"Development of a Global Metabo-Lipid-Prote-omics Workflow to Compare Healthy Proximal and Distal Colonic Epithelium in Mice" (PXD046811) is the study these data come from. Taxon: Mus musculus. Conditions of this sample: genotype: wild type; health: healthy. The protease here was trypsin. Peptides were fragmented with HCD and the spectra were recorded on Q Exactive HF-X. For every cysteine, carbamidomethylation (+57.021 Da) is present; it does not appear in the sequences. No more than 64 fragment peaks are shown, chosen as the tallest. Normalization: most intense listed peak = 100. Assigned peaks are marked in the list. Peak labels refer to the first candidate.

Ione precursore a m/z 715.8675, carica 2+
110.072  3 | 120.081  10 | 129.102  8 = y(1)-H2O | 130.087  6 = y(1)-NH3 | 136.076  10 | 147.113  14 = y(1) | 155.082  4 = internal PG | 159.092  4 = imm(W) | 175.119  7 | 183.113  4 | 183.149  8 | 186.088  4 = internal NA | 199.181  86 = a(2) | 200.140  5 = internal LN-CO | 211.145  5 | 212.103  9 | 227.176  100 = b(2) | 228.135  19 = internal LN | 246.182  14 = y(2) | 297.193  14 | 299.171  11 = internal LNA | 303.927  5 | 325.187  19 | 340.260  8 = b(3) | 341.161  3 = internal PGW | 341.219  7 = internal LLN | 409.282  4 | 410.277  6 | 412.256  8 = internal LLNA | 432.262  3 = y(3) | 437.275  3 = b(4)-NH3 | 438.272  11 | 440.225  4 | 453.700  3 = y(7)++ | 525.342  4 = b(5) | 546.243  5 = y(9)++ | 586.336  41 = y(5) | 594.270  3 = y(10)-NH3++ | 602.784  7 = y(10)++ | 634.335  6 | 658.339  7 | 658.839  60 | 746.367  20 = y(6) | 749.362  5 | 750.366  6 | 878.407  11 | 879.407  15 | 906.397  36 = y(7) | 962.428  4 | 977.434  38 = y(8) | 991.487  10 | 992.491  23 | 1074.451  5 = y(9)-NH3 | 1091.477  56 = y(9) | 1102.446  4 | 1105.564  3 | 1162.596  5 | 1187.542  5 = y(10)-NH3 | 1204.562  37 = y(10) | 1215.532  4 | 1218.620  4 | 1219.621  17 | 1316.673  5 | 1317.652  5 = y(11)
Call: ILLNACCPGWVK
Confidence: 0.99
Other candidates: none in contention
Modifications: only the fixed ones
Mass error: -0.4 ppm
Matched intensity: 65%
Bond coverage: 10 of 11
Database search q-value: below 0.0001
From protein: Carbonyl reductase [NADPH] 3 (Cbr3, Q8K354)
Species: Mus musculus
Measured neutral mass: 1429.720 Da
Order not fixed by the main ion series: P8-G9